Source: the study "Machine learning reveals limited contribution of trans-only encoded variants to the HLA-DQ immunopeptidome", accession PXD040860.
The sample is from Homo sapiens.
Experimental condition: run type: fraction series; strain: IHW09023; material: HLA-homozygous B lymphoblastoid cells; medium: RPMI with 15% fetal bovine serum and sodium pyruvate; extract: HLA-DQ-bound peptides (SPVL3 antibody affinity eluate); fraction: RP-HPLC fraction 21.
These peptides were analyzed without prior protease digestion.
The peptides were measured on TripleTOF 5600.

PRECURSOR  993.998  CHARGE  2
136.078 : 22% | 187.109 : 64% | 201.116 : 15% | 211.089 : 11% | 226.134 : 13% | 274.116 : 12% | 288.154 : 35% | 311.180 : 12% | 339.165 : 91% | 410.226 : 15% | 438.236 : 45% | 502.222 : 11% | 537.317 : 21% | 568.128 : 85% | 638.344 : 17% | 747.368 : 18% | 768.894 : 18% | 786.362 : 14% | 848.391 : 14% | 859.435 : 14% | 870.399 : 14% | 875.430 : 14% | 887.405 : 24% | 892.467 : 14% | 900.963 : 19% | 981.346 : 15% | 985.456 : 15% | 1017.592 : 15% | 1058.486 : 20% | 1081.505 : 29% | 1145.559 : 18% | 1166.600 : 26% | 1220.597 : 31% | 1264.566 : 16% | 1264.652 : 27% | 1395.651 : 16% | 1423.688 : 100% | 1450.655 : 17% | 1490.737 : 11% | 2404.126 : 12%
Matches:
1. (pyro)-QVQVVTQDEREQLYTPA (confidence 99%)
Chemical formula: C86H135N23O31 | Calculated mass: 1985.9694 Da | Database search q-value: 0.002 | From protein: OX-2 membrane glycoprotein (CD200, P41217) | Location: 31-47 | Measured neutral mass: 1985.981 Da | Order taken from the database: Q1-Q3, Q7-R10, E11-Q12, P16-A17
Assigned peaks:
1423.688 → b12
339.165 → b3
187.109 → y2
438.236 → b4
288.154 → y3
1166.600 → b10
136.078 → Imm-Y
768.894 → b13++
638.344 → b6
1450.655 → y12